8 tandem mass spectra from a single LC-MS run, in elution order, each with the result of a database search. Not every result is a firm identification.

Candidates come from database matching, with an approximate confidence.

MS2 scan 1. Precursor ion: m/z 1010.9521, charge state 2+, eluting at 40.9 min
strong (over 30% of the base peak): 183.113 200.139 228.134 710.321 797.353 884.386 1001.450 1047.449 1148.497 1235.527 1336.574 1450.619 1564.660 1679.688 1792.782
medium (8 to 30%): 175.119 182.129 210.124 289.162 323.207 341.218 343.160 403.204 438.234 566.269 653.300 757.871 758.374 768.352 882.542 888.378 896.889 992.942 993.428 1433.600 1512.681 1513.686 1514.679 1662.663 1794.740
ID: QVIN[+0.9840]NNTSTYSSGSYNNR isolated at M+1
Conf.: likely
Other candidates: QVINN[+0.9840]NTSTYSSGSYNNR isolated at M+1 (unlikely)
Peak assignments (top candidate): 175.119 (y1), 200.139 (a2), 210.124 (b2-H2O), 228.134 (b2), 289.162 (y2), 323.207 (b3-H2O), 341.218 (b3), 343.160 (int(IN[+0.9840]N)), 403.204 (y3), 438.234 (b4-H2O), 566.269 (y4), 653.300 (y5), 710.321 (y6), 768.352 (b7-NH3), 797.353 (y7), 884.386 (y8), 888.378 (y16-NH3++), 896.889 (y16++), 1001.450 (precursor-H2O++), 1047.449 (y9), 1148.497 (y10), 1235.527 (y11), 1336.574 (y12), 1433.600 (y13-NH3), 1450.619 (y13), 1564.660 (y14), 1662.663 (y15-NH3), 1679.688 (y15), 1792.782 (y16)

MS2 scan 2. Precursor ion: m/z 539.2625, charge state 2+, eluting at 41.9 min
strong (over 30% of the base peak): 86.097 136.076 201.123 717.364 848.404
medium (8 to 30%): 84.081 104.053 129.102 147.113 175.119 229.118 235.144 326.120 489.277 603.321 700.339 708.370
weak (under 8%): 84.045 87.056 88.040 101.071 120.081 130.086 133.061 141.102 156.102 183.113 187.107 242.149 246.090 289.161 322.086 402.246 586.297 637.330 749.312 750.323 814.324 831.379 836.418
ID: DIMNNSINR isolated at M+1
Conf.: confident
PTMs: none
Chemical formula: C42H73N15O16S
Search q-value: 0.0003
Peak assignments: 86.097 (immonium L/I), 87.056 (immonium N), 88.040 (a1), 104.053 (immonium M), 175.119 (y1), 201.123 (a2), 229.118 (b2), 246.090 (int(MN)), 289.161 (y2), 402.246 (y3), 489.277 (y4), 586.297 (y5-NH3), 603.321 (y5), 700.339 (y6-NH3), 717.364 (y6), 831.379 (y7-NH3), 848.404 (y7)

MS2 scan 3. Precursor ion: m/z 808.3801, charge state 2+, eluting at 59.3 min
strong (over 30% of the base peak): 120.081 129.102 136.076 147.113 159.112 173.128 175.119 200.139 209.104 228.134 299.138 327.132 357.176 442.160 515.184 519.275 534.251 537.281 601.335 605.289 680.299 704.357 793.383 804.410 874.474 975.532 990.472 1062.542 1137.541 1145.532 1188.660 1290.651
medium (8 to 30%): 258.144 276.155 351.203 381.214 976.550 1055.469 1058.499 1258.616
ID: SVEGTNYQDEIFGR isolated at M+1
Conf.: possible
Peak assignments: 120.081 (immonium F), 136.076 (immonium Y), 159.112 (a2), 175.119 (y1)

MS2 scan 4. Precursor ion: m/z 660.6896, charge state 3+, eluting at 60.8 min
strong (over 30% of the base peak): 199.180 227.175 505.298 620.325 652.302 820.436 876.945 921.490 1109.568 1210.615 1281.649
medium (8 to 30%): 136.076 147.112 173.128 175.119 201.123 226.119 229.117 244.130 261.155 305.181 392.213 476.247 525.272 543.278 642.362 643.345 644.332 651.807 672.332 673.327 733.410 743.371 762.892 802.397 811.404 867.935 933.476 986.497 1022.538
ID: LLLDDKATSTTSLDLSGTK isolated at M+1
Conf.: confident
PTMs: none
Chemical formula: C84H147N21O33
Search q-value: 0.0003
Peak assignments: 147.112 (y1), 173.128 (int(SL-CO)), 199.180 (a2), 201.123 (int(SL)), 227.175 (b2), 229.117 (int(LD)), 244.130 (int(DK)), 305.181 (y3), 392.213 (y4), 505.298 (y5), 620.325 (y6), 733.410 (y7), 762.892 (y15++), 811.404 (y16-H2O++), 820.436 (y8), 867.935 (y17-H2O++), 876.945 (y17++), 921.490 (y9), 1022.538 (y10), 1109.568 (y11), 1210.615 (y12), 1281.649 (y13)

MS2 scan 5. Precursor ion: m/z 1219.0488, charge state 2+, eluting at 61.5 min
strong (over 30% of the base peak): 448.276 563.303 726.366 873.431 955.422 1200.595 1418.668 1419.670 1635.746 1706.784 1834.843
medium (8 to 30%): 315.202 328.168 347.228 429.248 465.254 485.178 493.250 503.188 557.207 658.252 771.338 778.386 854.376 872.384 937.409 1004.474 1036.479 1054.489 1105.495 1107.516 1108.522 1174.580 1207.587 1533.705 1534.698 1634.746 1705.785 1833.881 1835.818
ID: AAGMGDVGAATDPDVNSQYWNPAK isolated at M+2
Conf.: likely
Peak assignments: 315.202 (y3), 429.248 (y4), 485.178 (b6-H2O), 503.188 (b6), 778.386 (y6), 1107.516 (y9), 1108.522 (y9 iso1), 1418.668 (y12), 1419.670 (y12 iso1), 1533.705 (y13), 1534.698 (y13 iso1), 1634.746 (y14), 1635.746 (y14 iso1), 1705.785 (y15), 1706.784 (y15 iso1)

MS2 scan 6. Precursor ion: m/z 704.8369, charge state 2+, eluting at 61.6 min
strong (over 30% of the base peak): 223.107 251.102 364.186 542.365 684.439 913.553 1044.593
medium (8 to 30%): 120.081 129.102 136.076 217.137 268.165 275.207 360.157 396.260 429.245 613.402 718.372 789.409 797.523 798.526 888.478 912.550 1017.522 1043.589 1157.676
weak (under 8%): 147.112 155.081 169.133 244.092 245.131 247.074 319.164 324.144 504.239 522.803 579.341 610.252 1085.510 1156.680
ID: GDAFEVATLEAER isolated at M+1
Conf.: probable
PTMs: none
Chemical formula: C60H94N16O23
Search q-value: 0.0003
Peak assignments: 120.081 (immonium F), 244.092 (b3), 504.239 (y4), 718.372 (y6), 789.409 (y7), 888.478 (y8), 1017.522 (y9)

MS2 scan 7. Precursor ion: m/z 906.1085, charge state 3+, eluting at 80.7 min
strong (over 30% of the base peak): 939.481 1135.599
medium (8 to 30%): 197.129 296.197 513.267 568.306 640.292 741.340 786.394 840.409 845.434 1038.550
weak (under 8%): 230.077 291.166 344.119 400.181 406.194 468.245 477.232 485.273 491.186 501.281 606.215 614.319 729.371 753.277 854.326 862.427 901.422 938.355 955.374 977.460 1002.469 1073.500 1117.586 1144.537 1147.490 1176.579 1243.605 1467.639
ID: VADNITTFDFNNDIPVVVTYADGSK isolated at M+1
Conf.: confident
PTMs: none
Chemical formula: C121H183N29O42
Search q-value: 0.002
Peak assignments: 197.129 (int(PV)), 230.077 (int(DN)), 291.166 (y3), 296.197 (int(PVV)), 344.119 (int(NND)), 400.181 (b4), 406.194 (y4), 477.232 (y5), 485.273 (a5), 491.186 (int(DFNN)), 513.267 (b5), 568.306 (y11++), 614.319 (b6), 640.292 (y6), 741.340 (y7), 840.409 (y8), 862.427 (b8), 939.481 (y9), 977.460 (b9), 1038.550 (y10), 1117.586 (y11-H2O), 1135.599 (y11), 1467.639 (b13)

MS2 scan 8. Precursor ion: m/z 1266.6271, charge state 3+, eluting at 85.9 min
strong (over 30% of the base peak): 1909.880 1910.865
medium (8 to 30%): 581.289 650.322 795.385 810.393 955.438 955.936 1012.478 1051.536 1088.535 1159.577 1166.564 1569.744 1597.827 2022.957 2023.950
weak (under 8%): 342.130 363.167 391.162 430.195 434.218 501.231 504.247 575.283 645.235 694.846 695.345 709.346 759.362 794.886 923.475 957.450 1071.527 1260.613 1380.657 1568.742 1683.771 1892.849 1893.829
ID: DAGFLAQNSAIATGAEAAIIPEDSTDVDQLTQFMQR isolated at M+3
Conf.: probable
PTMs: none
Chemical formula: C162H256N44O59S
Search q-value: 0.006
Peak assignments: 342.130 (int(PED)), 363.167 (a4), 391.162 (b4), 434.218 (y3), 504.247 (b5), 575.283 (b6), 581.289 (y4), 645.235 (int(PEDSTD)), 709.346 (y5), 810.393 (y6), 923.475 (y7), 955.438 (y16++), 955.936 (y16++ iso1), 957.450 (b10-H2O), 1051.536 (y8), 1088.535 (b11), 1159.577 (b12), 1166.564 (y9), 1260.613 (b13), 1380.657 (y11), 1568.742 (y13), 1569.744 (y13 iso1), 1683.771 (y14), 1892.849 (y16-NH3), 1909.880 (y16), 2022.957 (y17), 2023.950 (y17 iso1)

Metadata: Sample: Segatella baroniae B14. Protein extraction, SDS-PAGE, in-gel tryptic digest, STAGE tips; nano-LC (C18, 110 min gradient) on Q Exactive HF-X, label-free quantification with MaxQuant. Experimental condition: strain: B14; material: cells; medium: M2-B. Digest: trypsin. Fragmentation mode: HCD.